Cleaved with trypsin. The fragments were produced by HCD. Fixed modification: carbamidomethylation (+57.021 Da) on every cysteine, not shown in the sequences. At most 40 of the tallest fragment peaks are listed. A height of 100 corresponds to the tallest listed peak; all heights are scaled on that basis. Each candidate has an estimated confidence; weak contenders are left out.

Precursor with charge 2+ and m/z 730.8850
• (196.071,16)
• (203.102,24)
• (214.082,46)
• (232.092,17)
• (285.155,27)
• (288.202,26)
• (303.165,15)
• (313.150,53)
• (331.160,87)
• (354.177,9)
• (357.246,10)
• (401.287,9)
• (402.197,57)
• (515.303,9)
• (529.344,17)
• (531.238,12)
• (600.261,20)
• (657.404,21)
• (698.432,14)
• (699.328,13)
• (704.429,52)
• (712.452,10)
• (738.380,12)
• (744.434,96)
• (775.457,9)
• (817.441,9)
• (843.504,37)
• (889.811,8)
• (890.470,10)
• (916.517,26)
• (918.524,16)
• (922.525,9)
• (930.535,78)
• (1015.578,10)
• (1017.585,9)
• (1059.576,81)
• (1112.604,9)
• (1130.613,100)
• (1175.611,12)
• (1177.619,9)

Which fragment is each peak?
y2 = 288.20, y3 = 401.29, y4 = 529.34, y5 = 657.40, y6 = 744.43, y7 = 843.50, y8 = 930.54, y9 = 1059.58, y10 = 1130.61, b2 = 232.09, b3 = 331.16, b4 = 402.20, b5 = 531.24, y10-H2O = 1112.60, b2-H2O = 214.08, b3-H2O = 313.15, b6-H2O = 600.26, b7-H2O = 699.33, a3 = 303.17

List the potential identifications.
[Carbamyl]-STVAESVSQQILR 0.99